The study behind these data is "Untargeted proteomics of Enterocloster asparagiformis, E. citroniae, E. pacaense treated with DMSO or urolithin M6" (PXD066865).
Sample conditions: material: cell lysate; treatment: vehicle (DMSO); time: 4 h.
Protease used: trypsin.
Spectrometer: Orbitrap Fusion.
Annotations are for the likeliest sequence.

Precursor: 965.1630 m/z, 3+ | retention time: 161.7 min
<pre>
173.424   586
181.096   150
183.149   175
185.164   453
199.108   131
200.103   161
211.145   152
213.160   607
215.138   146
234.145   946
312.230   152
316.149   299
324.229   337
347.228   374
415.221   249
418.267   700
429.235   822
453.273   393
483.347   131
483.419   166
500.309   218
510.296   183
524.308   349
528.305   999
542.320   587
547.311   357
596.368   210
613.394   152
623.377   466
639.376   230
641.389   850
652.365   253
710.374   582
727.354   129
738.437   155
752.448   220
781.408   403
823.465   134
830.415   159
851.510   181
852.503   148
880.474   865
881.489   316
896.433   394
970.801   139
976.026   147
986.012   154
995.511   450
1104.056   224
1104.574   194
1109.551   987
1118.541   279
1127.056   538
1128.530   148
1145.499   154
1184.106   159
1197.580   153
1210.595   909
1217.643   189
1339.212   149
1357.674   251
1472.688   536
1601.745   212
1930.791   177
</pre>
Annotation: [(234.145, "y2"), (347.228, "y3"), (418.267, "y4"), (547.311, "y5"), (710.374, "y6"), (823.465, "y7"), (880.474, "y8"), (995.511, "y9"), (1109.551, "y10"), (1210.595, "y11"), (1357.674, "y12"), (1472.688, "y13"), (1601.745, "y14"), (1127.056, "y20^2"), (213.160, "b2"), (429.235, "b4"), (528.305, "b5"), (641.389, "b6"), (738.437, "b7"), (851.510, "b8"), (1118.541, "y20-17^2"), (510.296, "b5-18"), (623.377, "b6-18"), (185.164, "a2"), (500.309, "a5"), (613.394, "a6"), (183.149, "internal-LP-28"), (200.103, "internal-AQ"), (211.145, "internal-LP"), (215.138, "internal-LT"), (316.149, "internal-TDV"), (324.229, "internal-LPI"), (453.273, "internal-PILE"), (524.308, "internal-PILEA"), (652.365, "internal-PILEAQ")]
Ranking:
  VLTDVLPILEAQEDFTNDGLYEAISK | high, 99%
Modified residues: none
Bond coverage: 19 of 25
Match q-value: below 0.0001
Protein: Glutamate--tRNA ligase (gltX, C0CZS3)
Organism: [Clostridium] asparagiforme
Measured neutral mass: 2892.467 Da
Residues whose order the peaks leave open: V1-L2, T3-D4, L9-Q12, S25-K26